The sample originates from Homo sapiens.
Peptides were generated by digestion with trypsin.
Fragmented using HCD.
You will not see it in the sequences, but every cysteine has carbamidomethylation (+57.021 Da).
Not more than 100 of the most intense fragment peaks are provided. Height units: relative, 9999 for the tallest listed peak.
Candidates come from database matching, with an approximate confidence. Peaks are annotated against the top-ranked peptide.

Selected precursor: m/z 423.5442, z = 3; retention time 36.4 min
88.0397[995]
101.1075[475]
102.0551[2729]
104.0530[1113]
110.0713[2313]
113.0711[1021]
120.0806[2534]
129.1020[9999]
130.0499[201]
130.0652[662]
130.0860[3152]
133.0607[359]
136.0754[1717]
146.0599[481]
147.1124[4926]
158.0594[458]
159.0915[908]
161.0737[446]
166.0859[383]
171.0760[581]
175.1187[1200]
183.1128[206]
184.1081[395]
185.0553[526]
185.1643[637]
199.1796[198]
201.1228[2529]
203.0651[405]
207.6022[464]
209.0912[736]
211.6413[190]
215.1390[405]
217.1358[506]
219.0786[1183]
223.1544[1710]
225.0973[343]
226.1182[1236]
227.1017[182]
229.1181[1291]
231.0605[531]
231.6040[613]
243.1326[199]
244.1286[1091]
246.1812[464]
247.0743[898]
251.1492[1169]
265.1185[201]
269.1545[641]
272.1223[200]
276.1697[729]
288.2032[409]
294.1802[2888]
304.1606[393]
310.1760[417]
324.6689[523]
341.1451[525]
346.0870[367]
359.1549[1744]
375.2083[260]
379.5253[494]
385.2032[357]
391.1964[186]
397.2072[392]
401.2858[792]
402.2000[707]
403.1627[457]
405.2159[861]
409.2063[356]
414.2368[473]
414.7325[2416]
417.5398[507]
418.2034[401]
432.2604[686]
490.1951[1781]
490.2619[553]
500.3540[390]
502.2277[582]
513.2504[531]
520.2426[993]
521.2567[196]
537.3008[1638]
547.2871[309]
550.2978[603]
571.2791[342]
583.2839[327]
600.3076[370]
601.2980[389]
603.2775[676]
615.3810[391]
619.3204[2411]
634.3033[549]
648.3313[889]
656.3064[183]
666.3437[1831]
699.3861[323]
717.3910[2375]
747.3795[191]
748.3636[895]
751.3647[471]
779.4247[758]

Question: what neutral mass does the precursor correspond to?
Subtract 1.00728 from the m/z and multiply the result by 3: 1267.611 Da.

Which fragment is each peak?
y1 +K (147.1124) | y2 +F (294.1802) | y3^2+ +K (211.6413) | y4 +D (537.3008) | y4^2+ (269.1545) | y5 +E (666.3437) | y6 +L (779.4247) | y7^3+ +M (304.1606) | y8^2+ +D (513.2504) | y9^3+ +K (385.2032) | b2 +DK (244.1286) | b3 +D (359.1549) | b4 +M (490.1951) | b5 +L (603.2775) | y1-H2O (129.1020) | y1-NH3 (130.0860) | y2-H2O (276.1697) | y5-H2O (648.3313) | y5-H2O^2+ (324.6689) | b2-H2O (226.1182) | b2-NH3 (227.1017) | b3-H2O (341.1451) | b3-H2O^2+ (171.0760) | a1 (88.0397) | prec-H2O^3+ (417.5398) | internal DKF (391.1964) | internal EDKF (520.2426) | immonium K (101.1075) | immonium E (102.0551) | immonium M (104.0530) | immonium F (120.0806)

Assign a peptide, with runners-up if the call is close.
DKDMLEDKFK
Confidence in the match: 0.99